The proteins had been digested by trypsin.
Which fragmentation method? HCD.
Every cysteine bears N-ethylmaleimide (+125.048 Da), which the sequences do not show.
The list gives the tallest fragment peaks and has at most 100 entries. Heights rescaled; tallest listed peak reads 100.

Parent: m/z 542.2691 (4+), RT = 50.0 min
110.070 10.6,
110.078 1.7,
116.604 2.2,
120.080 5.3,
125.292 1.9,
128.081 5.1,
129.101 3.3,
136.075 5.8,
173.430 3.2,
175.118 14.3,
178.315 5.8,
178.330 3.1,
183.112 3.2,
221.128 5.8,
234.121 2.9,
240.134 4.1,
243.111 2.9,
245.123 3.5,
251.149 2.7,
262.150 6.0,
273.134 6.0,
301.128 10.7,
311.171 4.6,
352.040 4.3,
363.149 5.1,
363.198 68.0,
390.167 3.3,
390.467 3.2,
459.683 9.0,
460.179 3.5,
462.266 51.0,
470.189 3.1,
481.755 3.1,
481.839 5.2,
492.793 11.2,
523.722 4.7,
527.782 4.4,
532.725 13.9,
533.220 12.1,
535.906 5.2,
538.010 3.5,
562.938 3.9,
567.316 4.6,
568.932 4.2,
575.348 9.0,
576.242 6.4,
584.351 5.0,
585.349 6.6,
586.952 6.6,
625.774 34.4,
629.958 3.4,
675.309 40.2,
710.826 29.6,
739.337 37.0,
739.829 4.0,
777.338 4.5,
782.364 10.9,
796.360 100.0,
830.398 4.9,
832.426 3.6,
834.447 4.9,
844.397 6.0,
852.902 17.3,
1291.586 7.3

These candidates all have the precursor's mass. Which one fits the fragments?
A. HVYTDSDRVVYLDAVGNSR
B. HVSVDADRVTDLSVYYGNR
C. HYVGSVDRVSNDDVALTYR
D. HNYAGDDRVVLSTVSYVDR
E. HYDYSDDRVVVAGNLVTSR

Chosen: E (HYDYSDDRVVVAGNLVTSR). Matched b and y ions stand at 3 for A, 1 for B, 2 for C, 1 for D and 14 for E.

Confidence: 99%
Ions assigned:
175.118  y(1)
262.150  y(2)
363.198  y(3)
462.266  y(4)
575.348  y(5)
301.128  b(2)
576.242  b(9)++
625.774  b(10)++
675.309  b(11)++
710.826  b(12)++
739.337  b(13)++
796.360  b(14)++
852.902  b(15)++
568.932  b(15)+++
245.123  y(2)-NH3
273.134  a(2)
538.010  p-NH3++++
110.070  immonium H
136.075  immonium Y